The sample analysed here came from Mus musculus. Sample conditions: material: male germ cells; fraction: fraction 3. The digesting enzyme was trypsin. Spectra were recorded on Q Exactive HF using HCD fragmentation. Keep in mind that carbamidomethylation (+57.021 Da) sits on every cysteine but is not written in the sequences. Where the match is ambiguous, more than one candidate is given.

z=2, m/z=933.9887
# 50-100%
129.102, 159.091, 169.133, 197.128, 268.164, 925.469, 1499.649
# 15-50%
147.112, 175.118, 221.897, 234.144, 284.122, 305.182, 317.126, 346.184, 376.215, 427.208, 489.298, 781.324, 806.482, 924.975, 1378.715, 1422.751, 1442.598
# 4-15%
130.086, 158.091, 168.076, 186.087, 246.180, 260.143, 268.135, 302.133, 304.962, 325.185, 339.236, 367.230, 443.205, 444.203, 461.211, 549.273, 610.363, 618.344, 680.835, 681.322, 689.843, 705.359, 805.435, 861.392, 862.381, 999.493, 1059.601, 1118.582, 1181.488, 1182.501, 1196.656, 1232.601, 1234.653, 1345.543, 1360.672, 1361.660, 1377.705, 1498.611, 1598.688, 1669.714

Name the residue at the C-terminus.
Residue: lysine (K).

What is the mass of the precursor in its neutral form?
First m/z − 1.00728, then × 2: 1865.963 Da.

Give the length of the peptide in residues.
18 residues in total.

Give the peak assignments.
* 129.102 = y1-H2O
* 130.086 = y1-NH3
* 147.112 = y1
* 158.091 = a2
* 168.076 = b2-H2O
* 186.087 = b2
* 234.144 = y2
* 305.182 = y3
* 317.126 = b3
* 376.215 = y4
* 427.208 = b4-H2O
* 489.298 = y5
* 618.344 = y6
* 680.835 = b13-H2O++
* 681.322 = b13-NH3++
* 689.843 = b13++
* 861.392 = b8-H2O
* 862.381 = b8-NH3
* 924.975 = prec-H2O++
* 925.469 = prec-NH3++
* 1059.601 = y11
* 1196.656 = y12
* 1232.601 = b12-NH3
* 1360.672 = b13-H2O
* 1422.751 = y14

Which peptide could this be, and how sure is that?
QGMKPEHAGSLIELAASK (0.99)

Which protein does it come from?
E3 ubiquitin-protein ligase UBR4 (Ubr4, A2AN08), residues 1061 to 1078.

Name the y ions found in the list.
y1, y2, y3, y4, y5, y6, y11, y12 and y14.